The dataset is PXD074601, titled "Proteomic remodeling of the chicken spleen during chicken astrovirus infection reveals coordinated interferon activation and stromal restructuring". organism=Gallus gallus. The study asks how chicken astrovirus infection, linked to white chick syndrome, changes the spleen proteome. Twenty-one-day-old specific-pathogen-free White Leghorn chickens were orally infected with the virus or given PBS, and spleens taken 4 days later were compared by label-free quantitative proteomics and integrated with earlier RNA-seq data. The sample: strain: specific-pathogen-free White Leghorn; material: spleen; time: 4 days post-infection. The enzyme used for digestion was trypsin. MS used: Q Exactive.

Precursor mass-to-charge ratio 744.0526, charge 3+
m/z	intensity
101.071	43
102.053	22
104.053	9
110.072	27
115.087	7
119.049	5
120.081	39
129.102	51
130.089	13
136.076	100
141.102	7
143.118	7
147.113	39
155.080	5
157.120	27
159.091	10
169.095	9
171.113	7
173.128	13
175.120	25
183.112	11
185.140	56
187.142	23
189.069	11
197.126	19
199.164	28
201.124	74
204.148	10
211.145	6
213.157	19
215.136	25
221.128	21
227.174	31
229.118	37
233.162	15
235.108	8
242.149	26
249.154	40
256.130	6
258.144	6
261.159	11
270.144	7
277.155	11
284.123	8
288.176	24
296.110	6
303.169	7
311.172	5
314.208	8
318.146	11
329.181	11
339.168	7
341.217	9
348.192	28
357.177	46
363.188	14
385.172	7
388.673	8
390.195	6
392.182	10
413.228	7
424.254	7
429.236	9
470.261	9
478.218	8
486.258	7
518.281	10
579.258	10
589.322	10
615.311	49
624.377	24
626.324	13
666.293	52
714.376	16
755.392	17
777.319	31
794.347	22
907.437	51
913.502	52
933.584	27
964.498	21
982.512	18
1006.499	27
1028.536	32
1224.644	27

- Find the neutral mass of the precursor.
  From (m/z − 1.00728) × 3 we get 2229.136 Da.

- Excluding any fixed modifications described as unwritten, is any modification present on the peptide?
  Nope.

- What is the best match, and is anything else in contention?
  DLQIKPGETLEVIQSTDDTK
Assignment confidence: 99%

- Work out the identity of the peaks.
  101.071 is imm. Q, 129.102 is y1-H2O, 130.089 is y1-NH3, 147.113 is y1, 201.124 is a2, 229.118 is b2, 284.123 is PGE internal, 329.181 is a3, 339.168 is b3-H2O, 341.217 is VIQ internal, 357.177 is b3, 363.188 is y3, 385.172 is PGET internal, 388.673 is y7-H2O^2, 470.261 is b4, 478.218 is y4, 579.258 is y5, 666.293 is y6, 777.319 is y7-NH3, 794.347 is y7, 907.437 is y8, 964.498 is b9-H2O, 982.512 is b9, 1006.499 is y9, 1224.644 is b11